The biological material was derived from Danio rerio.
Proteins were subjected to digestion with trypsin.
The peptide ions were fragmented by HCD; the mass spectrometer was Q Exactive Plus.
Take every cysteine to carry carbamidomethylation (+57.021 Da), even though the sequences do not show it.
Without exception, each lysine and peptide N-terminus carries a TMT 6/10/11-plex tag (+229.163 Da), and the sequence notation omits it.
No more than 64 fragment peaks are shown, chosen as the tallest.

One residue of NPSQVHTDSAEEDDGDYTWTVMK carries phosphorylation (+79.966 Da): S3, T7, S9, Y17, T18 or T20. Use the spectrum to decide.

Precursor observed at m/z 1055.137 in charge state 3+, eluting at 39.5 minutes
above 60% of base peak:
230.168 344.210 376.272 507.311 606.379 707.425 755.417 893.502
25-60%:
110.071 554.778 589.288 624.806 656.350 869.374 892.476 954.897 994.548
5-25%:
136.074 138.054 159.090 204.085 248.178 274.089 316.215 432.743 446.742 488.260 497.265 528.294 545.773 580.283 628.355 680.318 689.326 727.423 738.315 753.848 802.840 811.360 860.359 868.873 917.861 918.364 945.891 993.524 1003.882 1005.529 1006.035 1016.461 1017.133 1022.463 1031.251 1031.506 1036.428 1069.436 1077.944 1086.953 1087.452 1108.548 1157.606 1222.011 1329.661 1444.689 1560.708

Ion(s) b7++ at 497.265, b8++ at 554.778 and b8 at 1108.548: match for S9, no match for T7. The site that agrees with b8++ at 554.778, b4 at 656.350 and b5 at 755.417 is S9 and not S3. Take b16++ at 1003.882, y7 at 1157.606 and y9 at 1329.661: this evidence fits S9 and not Y17. The position is S9, as in NPSQVHTDS(+79.97)AEEDDGDYTWTVMK.

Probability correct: 99%
Annotated peaks: 110.071 = H immonium, 136.074 = Y immonium, 159.090 = W immonium, 230.168 = cleaved tag, 316.215 = a1, 344.210 = b1, 376.272 = y1, 446.742 = b6++, 488.260 = b7-H2O++, 497.265 = b7++, 507.311 = y2, 528.294 = b3, 545.773 = b8-H2O++, 554.778 = b8++, 589.288 = b9-H3PO4++, 606.379 = y3, 624.806 = b10-H3PO4++, 628.355 = a4, 656.350 = b4, 689.326 = b11-H3PO4++, 707.425 = y4, 727.423 = a5, 738.315 = b11++, 753.848 = b12-H3PO4++, 755.417 = b5, 802.840 = b12++, 811.360 = b13-H3PO4++, 868.873 = b14-H3PO4++, 869.374 = b14-H3PO4++ isotope, 892.476 = b6, 893.502 = y5, 917.861 = b14++, 918.364 = b14++ isotope, 954.897 = b16-H3PO4++, 993.524 = b7, 994.548 = y6, 1003.882 = b16++, 1022.463 = p-H3PO4+++, 1036.428 = b17-H3PO4++, 1086.953 = b18-H3PO4++, 1087.452 = b18-H3PO4++ isotope, 1108.548 = b8, 1157.606 = y7, 1329.661 = y9, 1444.689 = y10